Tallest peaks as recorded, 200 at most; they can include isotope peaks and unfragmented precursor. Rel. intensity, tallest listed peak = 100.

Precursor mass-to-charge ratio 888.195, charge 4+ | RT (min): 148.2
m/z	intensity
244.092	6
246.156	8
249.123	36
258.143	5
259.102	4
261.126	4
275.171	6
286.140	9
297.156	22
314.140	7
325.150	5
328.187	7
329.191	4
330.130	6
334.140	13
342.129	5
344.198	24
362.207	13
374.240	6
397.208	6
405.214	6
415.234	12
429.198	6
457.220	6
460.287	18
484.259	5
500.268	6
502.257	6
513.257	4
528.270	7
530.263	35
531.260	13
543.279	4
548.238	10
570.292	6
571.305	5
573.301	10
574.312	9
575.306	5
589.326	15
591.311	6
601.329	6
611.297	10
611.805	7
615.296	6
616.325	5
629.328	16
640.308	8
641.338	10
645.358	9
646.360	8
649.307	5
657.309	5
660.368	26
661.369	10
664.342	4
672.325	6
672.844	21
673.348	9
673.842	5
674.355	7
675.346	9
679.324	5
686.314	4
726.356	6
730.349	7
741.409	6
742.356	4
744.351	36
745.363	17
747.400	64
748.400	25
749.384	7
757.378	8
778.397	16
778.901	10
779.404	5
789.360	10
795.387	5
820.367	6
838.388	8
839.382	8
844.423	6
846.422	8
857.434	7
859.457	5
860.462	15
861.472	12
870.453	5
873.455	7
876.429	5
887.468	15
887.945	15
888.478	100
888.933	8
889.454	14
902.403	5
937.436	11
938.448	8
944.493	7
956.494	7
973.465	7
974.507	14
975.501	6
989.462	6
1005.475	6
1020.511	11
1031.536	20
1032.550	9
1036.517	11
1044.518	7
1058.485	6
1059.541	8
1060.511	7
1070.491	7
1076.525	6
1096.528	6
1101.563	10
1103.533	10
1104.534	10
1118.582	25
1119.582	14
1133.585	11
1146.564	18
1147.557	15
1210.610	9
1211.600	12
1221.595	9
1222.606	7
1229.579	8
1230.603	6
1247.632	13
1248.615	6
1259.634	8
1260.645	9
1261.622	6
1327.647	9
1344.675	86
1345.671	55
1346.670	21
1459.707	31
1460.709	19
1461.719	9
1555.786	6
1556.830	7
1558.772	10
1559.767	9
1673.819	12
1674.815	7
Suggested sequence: TFIASASC[+57.0215]VVNAGAIPVFADVDPESGNLSAETIAR, firm, 99%
PTMs: carbamidomethylation on C8
Elemental formula: C154H245N41O53S
Calculated monoisotopic mass: 3548.7457 Da
Bonds covered: 20 of 34
Protein match: Aminotransferase (DegT/DnrJ/EryC1/StrS-family) (Rmet_2724, Q1LJS9)
Protein positions: 84-118
Species: Cupriavidus metallidurans
Measured neutral mass: 3548.751 Da
Residues whose order the peaks leave open: T1-F2, A4-A6, S7-C8, N11-A12, G13-I15, P16-A19, G26-L28, T32-I33, A34-R35
Annotation:
| m/z | ion |
|---|---|
| 246.156 | y2 |
| 249.123 | b2 |
| 259.102 | internal SGN |
| 286.140 | internal ADV |
| 330.130 | internal DVD |
| 334.140 | internal FAD |
| 342.129 | internal DPE |
| 344.198 | b3-H2O |
| 362.207 | b3 |
| 415.234 | b4-H2O |
| 460.287 | y4 |
| 530.263 | internal PVFAD |
| 573.301 | b6-H2O |
| 589.326 | y5 |
| 591.311 | b6 |
| 629.328 | internal PVFADV |
| 660.368 | y6 |
| 661.369 | y6 M+1 |
| 672.844 | y13++ |
| 673.348 | y13++ M+1 |
| 730.349 | y14++ |
| 747.400 | y7 |
| 748.400 | y7 M+1 |
| 820.367 | b8-H2O |
| 838.388 | b8 |
| 937.436 | b9 |
| 938.448 | b9 M+1 |
| 1031.536 | y10 |
| 1036.517 | b10 |
| 1044.518 | y20++ |
| 1101.563 | y11-NH3 |
| 1118.582 | y11 |
| 1119.582 | y11 M+1 |
| 1221.595 | b12 |
| 1222.606 | b12 M+1 |
| 1230.603 | y12-NH3 |
| 1247.632 | y12 |
| 1248.615 | y25-H2O++ |
| 1327.647 | y13-NH3 |
| 1344.675 | y13 |
| 1345.671 | y13 M+1 |
| 1346.670 | y13 M+2 |
| 1459.707 | y14 |
| 1460.709 | y14 M+1 |
| 1461.719 | y14 M+2 |
| 1558.772 | y15 |
| 1559.767 | y15 M+1 |
| 1673.819 | y16 |
| 1674.815 | y16 M+1 |
Looks chimeric with: AELDVLVAYMPAQLSDAEVAAEVQK [z=3] - y2 275.171, y3 374.240, b4 429.198, b5 528.270, y6 645.358, y11 1146.564

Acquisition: The biological material was derived from Cupriavidus metallidurans CH34. Cupriavidus metallidurans CH34 and its plasmid-free derivative AE104 were challenged with a toxic metal mix or starved of metals with EDTA and compared with untreated controls. Label-free bottom-up proteomics measured the proteome changes after 3 hours (1.5 cell duplications), in soluble and membrane fractions. Sample conditions: medium: Tris-buffered mineral salt medium with sodium gluconate. Protease used: trypsin. Run on Orbitrap Exploris 480, fragmented with HCD.